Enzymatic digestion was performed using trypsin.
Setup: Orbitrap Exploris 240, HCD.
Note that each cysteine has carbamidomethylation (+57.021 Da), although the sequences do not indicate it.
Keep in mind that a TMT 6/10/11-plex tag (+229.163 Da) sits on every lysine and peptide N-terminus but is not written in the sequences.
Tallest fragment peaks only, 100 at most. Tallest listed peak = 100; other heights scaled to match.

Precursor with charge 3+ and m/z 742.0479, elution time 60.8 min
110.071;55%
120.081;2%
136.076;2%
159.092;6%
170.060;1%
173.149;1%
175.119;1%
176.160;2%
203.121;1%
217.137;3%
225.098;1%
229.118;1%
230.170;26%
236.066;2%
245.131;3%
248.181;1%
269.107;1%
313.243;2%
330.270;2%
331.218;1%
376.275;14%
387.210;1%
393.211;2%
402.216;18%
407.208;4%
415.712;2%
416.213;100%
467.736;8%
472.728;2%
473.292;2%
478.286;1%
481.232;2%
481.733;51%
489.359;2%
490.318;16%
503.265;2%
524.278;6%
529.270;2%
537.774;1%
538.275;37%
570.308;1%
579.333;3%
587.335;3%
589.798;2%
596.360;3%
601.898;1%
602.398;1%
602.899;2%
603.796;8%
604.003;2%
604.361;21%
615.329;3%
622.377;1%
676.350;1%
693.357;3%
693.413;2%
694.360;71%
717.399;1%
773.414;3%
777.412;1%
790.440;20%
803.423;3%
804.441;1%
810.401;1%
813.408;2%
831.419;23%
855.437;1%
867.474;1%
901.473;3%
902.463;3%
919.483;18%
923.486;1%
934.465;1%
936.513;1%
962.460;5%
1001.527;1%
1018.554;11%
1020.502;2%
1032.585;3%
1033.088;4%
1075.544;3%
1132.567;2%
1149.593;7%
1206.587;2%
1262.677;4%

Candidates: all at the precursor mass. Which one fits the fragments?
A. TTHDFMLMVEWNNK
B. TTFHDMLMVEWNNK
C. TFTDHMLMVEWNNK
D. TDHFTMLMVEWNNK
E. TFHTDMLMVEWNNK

Selected: C, TFTDHMLMVEWNNK. Compare the matched b and y ions: 17 for A, 18 for B, 20 for C, 17 for D and 18 for E.

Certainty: 0.99
Marked peaks: 416.21 = b5++, 694.36 = b4, 110.07 = immonium H, 481.73 = b6++, 538.28 = b7++, 230.17 = tag ion, 831.42 = b5, 604.36 = y3, 790.44 = y4, 919.48 = y5, 490.32 = y2, 376.28 = y1, 1018.55 = y6, 603.80 = b8++, 1149.59 = y7, 159.09 = immonium W, 962.46 = b6, 1262.68 = y8, 407.21 = b5-H2O++, 773.41 = y4-NH3, 803.42 = a5, 1075.54 = b7, 902.46 = y5-NH3, 901.47 = y5-H2O, 245.13 = internal ML, 217.14 = internal ML-CO, 587.34 = y3-NH3, 579.33 = b3, 813.41 = b5-H2O, 472.73 = b6-H2O++, 473.29 = y2-NH3, 120.08 = immonium F, 1206.59 = b8, 529.27 = b7-H2O++, 1132.57 = y7-NH3, 478.29 = b2, 331.22 = b1, 1001.53 = y6-NH3, 676.35 = b4-H2O, 229.12 = internal VE, 934.47 = a6, 269.11 = internal HM, 387.21 = y4-NH3++